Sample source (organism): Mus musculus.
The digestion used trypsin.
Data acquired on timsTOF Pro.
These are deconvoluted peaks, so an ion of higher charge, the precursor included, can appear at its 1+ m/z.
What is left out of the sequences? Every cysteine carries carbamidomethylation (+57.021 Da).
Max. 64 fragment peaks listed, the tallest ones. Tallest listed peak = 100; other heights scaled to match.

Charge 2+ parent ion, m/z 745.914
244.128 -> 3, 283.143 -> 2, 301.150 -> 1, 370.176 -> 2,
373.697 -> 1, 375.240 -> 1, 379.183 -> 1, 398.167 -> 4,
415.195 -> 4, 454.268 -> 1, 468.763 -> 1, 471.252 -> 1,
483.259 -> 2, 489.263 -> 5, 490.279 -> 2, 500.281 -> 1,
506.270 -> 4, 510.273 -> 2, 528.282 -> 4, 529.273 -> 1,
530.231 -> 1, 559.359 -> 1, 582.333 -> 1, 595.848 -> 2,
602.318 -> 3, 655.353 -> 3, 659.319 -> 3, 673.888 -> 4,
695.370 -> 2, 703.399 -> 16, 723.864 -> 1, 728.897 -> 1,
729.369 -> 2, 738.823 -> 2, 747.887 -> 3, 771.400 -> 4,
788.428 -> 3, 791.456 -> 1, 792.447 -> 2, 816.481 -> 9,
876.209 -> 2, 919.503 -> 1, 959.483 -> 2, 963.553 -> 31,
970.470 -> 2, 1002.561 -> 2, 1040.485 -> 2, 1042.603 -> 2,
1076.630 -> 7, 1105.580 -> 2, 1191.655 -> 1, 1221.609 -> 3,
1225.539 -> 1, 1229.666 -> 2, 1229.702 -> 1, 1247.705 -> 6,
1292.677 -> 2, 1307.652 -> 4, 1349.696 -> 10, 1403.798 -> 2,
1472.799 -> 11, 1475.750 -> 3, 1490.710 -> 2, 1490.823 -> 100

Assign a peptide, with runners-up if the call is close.
SGVGNIFIK(+86.04)NLDK 0.90

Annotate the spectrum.
- 244.128: b3
- 283.143: b4-H2O
- 301.150: b4
- 398.167: b5-NH3
- 415.195: b5
- 471.252: y4-H2O
- 489.263: y4
- 500.281: a6
- 510.273: b6-H2O
- 528.282: b6
- 595.848: y9²⁺
- 673.888: y11²⁺
- 703.399: y5
- 771.400: b8-NH3
- 788.428: b8
- 816.481: y6
- 963.553: y7
- 1002.561: b9
- 1076.630: y8
- 1229.702: b11
- 1247.705: y10
- 1403.798: y12
- 1490.823: parent